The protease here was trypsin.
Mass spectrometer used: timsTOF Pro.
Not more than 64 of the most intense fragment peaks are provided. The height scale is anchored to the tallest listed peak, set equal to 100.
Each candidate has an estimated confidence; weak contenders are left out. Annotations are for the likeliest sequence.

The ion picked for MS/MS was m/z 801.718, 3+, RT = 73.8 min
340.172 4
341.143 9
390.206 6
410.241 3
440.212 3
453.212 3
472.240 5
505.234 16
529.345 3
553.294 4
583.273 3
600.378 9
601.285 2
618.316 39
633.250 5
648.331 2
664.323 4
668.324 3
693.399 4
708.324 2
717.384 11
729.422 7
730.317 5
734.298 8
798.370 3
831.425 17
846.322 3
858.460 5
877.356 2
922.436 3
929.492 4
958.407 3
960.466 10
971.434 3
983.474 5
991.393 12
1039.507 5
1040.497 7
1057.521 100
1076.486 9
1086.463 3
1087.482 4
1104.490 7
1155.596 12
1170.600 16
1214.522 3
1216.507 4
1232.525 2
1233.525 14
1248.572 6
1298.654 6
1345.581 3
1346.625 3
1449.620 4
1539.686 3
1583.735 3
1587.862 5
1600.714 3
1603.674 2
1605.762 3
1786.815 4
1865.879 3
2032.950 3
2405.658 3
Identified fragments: y4 (390.206), y5 (505.234), y6 (618.316), y7 (717.384), y8 (831.425), y9 (960.466), y10 (1057.521), y11 (1170.600), y12 (1298.654), b5 (472.240), b6 (601.285), b7 (730.317), b8 (877.356), b9 (991.393), b10 (1104.490), b11 (1232.525), y10-H2O (1039.507), y10-NH3 (1040.497), b6-H2O (583.273), b10-H2O (1086.463), b11-H2O (1214.522), a10 (1076.486), internal PEN (341.143), internal PENV (440.212), internal PENVI (553.294), internal PENVID (668.324), b11 M+1 (1233.525)
Sequences that fit:
1. GEALTEEM[+15.9949]NIQLPENVIDGSAR picked at isotope +1	leaning, 70%
2. GEALTEEM[+15.9949]DIQLPENVIDGSAR	doubtful, 20%
The fragments do not clearly separate these candidates.
Measured neutral mass: 2402.132 Da (M+1 peak)